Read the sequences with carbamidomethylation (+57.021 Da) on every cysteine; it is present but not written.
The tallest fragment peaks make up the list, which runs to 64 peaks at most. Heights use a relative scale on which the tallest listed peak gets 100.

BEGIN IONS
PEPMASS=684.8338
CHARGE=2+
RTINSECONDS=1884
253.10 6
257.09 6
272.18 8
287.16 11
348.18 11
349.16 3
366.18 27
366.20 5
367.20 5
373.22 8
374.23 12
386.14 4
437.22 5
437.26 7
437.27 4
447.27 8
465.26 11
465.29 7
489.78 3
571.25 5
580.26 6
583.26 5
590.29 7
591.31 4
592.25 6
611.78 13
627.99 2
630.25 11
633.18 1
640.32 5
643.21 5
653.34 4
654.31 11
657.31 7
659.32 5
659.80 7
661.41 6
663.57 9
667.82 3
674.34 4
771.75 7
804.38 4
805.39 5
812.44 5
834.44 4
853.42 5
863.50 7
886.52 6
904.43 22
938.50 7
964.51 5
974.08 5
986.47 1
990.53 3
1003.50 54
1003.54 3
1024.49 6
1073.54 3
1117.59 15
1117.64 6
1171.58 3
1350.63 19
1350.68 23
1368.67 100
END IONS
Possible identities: {"N(+0.98)HIVTEWDTPR": "highly likely"}
Modifications: deamidation on N1; Elemental formula: C60H89N17O20; Calculated monoisotopic mass: 1367.6470 Da; Precursor mass error: +4.4 ppm; Matched intensity: 44%; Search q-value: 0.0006
Ion assignments: 253.10 = b2, 348.18 = b6++, 349.16 = b3-NH3, 366.18 = b3, 373.22 = y3, 437.26 = a4, 465.26 = b4, 657.31 = y5-NH3, 674.34 = y5, 904.43 = y7, 986.47 = y8-NH3, 1003.50 = y8, 1368.67 = precursor

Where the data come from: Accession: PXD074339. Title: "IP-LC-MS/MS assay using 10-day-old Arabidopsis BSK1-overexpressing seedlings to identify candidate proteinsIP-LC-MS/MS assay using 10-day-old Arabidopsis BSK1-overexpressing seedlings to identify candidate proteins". Material from Arabidopsis thaliana was analysed. Recorded for this sample: material: seedlings; time: 10 days; extract: anti-GFP immunoprecipitation. The digestion used trypsin. Peptides were fragmented with CID and the spectra were recorded on timsTOF Pro.